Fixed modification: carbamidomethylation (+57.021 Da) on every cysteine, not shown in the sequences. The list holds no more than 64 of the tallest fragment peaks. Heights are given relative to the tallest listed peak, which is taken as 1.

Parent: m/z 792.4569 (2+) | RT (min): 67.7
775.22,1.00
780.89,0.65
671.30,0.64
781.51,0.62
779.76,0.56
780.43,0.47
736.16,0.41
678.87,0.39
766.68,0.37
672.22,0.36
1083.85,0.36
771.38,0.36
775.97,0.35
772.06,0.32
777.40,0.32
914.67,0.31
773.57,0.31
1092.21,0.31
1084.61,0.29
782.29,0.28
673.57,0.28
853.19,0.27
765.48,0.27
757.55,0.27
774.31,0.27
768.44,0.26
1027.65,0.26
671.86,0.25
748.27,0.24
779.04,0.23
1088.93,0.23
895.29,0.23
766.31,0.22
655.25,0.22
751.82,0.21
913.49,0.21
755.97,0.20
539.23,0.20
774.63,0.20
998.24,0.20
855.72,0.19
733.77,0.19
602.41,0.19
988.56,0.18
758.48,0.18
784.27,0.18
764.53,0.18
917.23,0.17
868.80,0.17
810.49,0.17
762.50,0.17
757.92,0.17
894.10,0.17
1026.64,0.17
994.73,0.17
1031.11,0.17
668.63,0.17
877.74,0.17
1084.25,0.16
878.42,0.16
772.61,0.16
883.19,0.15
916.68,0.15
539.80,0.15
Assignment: LEWEIDPSKLIIK [90%]
Modified residues: none
Calculated mass: 1582.8970 Da
Precursor error: +1.4 ppm
Backbone bonds with an ion: 3 of 12
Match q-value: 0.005
Source protein: Serine/threonine-protein kinase 52 (CBC2, Q9FGB1)
Protein positions: 73-85
Taxon: Arabidopsis thaliana
Order not shown by the fragments: E2-E4, D6-K13
Identified fragments: 671.30 is b5; 736.16 is y12(2+); 768.44 is b6-H2O; 913.49 is y8; 1026.64 is y9

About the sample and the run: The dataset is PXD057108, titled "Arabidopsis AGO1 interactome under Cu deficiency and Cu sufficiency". The specimen is from Arabidopsis thaliana. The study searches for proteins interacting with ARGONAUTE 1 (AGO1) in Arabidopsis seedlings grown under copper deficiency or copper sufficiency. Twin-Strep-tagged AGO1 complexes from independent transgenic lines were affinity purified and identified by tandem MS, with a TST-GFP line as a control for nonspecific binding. Sample conditions: strain: Col-0; material: seedlings; time: 12 days growth; extract: Strep-Tactin affinity purification of TST-AGO1 complexes. Protein cleavage by trypsin. For these measurements the instrument was Orbitrap Fusion and fragmentation was done by CID. Fragments were measured at unit resolution, so match them within 0.5 m/z.